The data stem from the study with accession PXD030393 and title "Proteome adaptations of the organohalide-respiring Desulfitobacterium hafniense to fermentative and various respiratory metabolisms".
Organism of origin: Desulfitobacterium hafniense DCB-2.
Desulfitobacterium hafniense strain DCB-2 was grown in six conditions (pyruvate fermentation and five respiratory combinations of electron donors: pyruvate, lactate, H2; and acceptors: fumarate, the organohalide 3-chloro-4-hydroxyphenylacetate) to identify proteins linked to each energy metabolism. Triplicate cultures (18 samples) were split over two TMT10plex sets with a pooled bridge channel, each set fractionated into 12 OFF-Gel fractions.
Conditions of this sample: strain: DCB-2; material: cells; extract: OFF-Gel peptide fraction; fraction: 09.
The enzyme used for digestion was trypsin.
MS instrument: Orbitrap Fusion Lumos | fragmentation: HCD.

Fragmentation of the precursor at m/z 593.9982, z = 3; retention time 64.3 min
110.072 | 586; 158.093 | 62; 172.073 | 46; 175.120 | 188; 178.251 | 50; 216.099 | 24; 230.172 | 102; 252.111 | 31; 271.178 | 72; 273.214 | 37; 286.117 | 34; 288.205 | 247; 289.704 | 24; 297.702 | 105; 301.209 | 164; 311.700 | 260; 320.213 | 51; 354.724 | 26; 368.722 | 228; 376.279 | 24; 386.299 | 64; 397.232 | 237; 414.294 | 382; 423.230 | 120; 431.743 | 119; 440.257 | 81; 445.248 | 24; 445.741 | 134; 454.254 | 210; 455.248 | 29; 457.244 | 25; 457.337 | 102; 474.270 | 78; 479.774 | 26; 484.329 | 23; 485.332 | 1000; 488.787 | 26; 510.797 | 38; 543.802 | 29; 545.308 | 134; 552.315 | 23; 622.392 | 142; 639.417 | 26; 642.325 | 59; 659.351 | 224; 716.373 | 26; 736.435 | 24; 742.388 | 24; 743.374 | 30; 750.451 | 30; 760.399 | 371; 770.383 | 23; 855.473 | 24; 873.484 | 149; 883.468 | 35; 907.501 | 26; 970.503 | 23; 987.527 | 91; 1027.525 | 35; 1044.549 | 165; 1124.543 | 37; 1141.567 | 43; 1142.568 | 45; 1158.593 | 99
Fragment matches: 110.072 -> Imm-H | 158.093 -> y1-NH3 | 172.073 -> int. NG | 175.120 -> y1 | 216.099 -> int. TN | 230.172 -> tag ion | 252.111 -> int. HN | 271.178 -> y2-NH3 | 273.214 -> a1 | 286.117 -> int. NGN | 288.205 -> y2 | 301.209 -> b1 | 311.700 -> b4++ | 368.722 -> b5++ | 386.299 -> a2 | 397.232 -> b6++ | 414.294 -> b2 | 445.248 -> b7-H2O++ | 445.741 -> b7-NH3++ | 454.254 -> b7++ | 457.244 -> y4-NH3 | 457.337 -> a3 | 474.270 -> y4 | 485.332 -> b3 | 510.797 -> b8++ | 545.308 -> y5 | 552.315 -> b9-H2O++ | 622.392 -> b4 | 642.325 -> y6-NH3 | 659.351 -> y6 | 736.435 -> b5 | 742.388 -> y7-H2O | 743.374 -> y7-NH3 | 760.399 -> y7 | 855.473 -> y8-H2O | 873.484 -> y8 | 907.501 -> b7 | 970.503 -> y9-NH3 | 987.527 -> y9 | 1027.525 -> y10-NH3 | 1044.549 -> y10 | 1141.567 -> y11-NH3 | 1142.568 -> y11-NH3 13C | 1158.593 -> y11
Peptide: [+229.1629]-ALAHNGNLTNAGELR
Match probability: 99%
Mods: a TMT 6/10/11-plex tag on the N-terminus; Error: +7.7 ppm; Explained intensity: 87%; Bond coverage: 13 of 14; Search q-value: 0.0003; Precursor neutral mass: 1778.973 Da; Specificity: one end was not made by the enzyme; Order taken from the database: G12-E13